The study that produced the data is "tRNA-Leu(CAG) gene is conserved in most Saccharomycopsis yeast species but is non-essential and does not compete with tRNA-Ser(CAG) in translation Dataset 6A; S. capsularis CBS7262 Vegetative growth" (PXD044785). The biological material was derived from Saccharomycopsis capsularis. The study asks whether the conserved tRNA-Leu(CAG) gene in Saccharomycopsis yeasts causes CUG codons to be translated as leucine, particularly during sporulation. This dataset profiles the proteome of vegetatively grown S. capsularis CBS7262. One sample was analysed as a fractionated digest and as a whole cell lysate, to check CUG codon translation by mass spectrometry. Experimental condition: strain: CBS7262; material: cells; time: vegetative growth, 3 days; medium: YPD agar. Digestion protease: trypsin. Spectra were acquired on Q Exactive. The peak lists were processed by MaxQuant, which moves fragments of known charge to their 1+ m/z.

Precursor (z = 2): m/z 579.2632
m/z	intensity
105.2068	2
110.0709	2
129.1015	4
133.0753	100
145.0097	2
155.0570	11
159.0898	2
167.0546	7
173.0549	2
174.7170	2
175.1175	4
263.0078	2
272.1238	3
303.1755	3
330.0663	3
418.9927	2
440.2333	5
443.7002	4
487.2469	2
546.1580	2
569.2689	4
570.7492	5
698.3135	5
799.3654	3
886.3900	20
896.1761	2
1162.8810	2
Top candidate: DGVSTEEHQR
Confidence: firm
Other possibilities: none
Modifications: none; Calculated mass: 1156.5109 Da; Error: +0.8 ppm; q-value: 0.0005; Protein match: Ribose-phosphate pyrophosphokinase 1 (DASC09_019380, A0AAV5QIL3); Residues: 200-209; Precursor neutral mass: 1156.512 Da; Order not shown by the fragments: D1-G2
Fragment assignments:
ion	m/z
imm H	110.0709
b2	173.0549
y1	175.1175
b3	272.1238
y2	303.1755
y3	440.2333
y7 2+	443.7002
y4	569.2689
precursor-NH3 2+	570.7492
y5	698.3135
y6	799.3654
y7	886.3900